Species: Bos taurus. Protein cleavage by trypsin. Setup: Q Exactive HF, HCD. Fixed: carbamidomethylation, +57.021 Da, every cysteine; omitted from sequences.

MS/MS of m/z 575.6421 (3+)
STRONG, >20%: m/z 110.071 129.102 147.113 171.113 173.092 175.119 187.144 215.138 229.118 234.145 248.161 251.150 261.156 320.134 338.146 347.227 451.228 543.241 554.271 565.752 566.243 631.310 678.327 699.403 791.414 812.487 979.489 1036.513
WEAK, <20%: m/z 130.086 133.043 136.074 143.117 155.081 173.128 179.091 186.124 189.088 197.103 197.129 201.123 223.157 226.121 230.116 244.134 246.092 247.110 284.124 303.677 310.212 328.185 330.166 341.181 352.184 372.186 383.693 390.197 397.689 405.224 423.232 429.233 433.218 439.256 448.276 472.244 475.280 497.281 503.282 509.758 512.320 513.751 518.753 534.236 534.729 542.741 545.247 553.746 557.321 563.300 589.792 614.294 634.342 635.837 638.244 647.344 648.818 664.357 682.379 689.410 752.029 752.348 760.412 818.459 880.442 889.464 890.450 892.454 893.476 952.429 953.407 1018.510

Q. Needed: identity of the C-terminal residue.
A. The residue is lysine (K).

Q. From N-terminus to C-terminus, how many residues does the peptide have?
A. Peptide length = 16 residues.

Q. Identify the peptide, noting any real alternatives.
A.
  SRPVGHCLEAATVLSK: 0.99

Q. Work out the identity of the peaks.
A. [(110.07, "immonium H"), (129.10, "y1-H2O"), (130.09, "y1-NH3"), (133.04, "immonium C(cam)"), (147.11, "y1"), (215.14, "y4-NH3^2"), (234.15, "y2"), (347.23, "y3"), (397.69, "b7^2"), (423.23, "b4-NH3"), (497.28, "b5"), (518.75, "b9^2"), (554.27, "b10^2"), (589.79, "b11^2"), (631.31, "b12-H2O^2"), (634.34, "b6"), (689.41, "y7"), (818.46, "y8")]